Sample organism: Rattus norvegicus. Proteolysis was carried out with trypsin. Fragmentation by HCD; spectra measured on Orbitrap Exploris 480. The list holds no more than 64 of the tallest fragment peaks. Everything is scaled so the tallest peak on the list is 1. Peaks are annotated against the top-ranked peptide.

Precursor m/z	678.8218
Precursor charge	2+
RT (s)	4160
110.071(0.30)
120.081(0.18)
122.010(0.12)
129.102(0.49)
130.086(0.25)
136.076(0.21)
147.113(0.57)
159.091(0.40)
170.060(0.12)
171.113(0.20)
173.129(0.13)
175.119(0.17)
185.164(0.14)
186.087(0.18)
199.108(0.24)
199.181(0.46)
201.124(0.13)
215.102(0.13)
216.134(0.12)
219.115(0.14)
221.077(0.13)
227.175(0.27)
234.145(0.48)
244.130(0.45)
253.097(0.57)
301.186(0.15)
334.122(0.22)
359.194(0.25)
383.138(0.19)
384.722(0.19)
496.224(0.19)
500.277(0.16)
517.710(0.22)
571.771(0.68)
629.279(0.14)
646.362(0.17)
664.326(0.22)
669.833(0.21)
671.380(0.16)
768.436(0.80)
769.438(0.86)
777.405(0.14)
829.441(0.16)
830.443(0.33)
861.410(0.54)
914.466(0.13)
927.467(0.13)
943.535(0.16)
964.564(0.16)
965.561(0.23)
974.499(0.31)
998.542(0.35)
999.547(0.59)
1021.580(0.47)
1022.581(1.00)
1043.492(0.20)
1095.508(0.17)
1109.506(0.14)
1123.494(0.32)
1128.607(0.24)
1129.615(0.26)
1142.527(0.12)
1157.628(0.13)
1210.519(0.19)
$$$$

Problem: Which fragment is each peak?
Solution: 147.113 (y1+); 234.145 (y2+); 383.138 (y3+); 496.224 (y4+); 1142.527 (y9+); 571.771 (y9++); 629.279 (y10++); 215.102 (b2+); 861.410 (b7+); 974.499 (b8+); 1123.494 (b9+); 1210.519 (b10+); 129.102 (y1-H2O+); 130.086 (y1-NH3+); 216.134 (y2-H2O+); 120.081 (Imm-F)

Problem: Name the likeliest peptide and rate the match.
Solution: VDVFREDLC[Methylthio]SK (confidence 99%)